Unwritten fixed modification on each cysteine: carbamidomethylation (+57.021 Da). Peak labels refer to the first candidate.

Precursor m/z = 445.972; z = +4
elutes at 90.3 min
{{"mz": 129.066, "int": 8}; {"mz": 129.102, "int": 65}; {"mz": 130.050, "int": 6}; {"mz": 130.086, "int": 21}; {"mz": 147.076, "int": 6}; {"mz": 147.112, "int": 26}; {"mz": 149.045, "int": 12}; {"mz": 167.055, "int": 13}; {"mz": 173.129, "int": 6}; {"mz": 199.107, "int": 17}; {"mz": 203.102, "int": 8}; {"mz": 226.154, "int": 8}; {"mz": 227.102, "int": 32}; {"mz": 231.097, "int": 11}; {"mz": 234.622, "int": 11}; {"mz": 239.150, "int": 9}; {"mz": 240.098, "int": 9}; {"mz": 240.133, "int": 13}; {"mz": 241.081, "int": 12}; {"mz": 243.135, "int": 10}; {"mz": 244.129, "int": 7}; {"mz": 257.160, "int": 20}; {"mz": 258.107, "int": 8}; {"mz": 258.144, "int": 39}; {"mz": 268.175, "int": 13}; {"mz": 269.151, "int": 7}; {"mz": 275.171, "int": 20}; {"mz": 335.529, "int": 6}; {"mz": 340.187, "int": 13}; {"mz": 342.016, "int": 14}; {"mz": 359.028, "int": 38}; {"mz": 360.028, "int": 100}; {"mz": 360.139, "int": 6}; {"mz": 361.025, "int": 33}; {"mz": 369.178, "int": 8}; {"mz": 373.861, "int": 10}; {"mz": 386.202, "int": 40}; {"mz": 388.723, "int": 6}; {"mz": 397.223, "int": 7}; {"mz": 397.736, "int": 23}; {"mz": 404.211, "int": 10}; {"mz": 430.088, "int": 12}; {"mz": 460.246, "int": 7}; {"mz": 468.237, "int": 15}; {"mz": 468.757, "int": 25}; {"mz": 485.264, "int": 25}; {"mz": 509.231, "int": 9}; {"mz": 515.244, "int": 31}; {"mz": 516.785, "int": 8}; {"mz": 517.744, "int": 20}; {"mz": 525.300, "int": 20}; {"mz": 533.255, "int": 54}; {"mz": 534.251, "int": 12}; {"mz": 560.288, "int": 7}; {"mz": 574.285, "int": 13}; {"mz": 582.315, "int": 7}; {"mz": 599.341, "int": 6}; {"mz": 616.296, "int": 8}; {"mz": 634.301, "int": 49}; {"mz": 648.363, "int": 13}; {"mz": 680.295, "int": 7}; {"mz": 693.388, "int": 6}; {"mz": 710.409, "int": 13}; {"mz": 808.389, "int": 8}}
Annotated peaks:
mz,ion
147.112,y1+
275.171,y2+
404.211,y3+
533.255,y4+
634.301,y5+
680.295,b5+
808.389,b6+
517.744,b8++
574.285,b9++
129.102,y1-H2O+
130.086,y1-NH3+
257.160,y2-H2O+
258.144,y2-NH3+
386.202,y3-H2O+
515.244,y4-H2O+
616.296,y5-H2O+
268.175,b2-NH3+
485.264,b4-H3PO4+
243.135,b4-H3PO4++
582.315,b5-H3PO4+
710.409,b6-H3PO4+
468.757,b8-H3PO4++
509.231,b8-NH3++
525.300,b9-H3PO4++
199.107,internal PE-CO
203.102,internal TE-CO
226.154,internal PK
227.102,internal PE
231.097,internal TE
240.098,internal EQ-H2O
258.107,internal EQ
340.187,internal PEL
360.139,internal TEE
First choice: KRMS[Phospho]PKPELTEEQK
Match confidence: 99%
Monoisotopic mass: 1779.8590 Da
Cleavages seen: 8 of 13
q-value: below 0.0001
Measured neutral mass: 1779.859 Da

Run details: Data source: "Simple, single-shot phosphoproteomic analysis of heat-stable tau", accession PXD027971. Species listed for the study: Macaca mulatta and Rattus norvegicus. Experimental condition: material: dorsolateral prefrontal cortex; time: 15.5 years of age; age group: young; extract: heat-stable fraction, TiO2 phosphopeptide enrichment. Protein cleavage by trypsin. Data acquired on Q Exactive.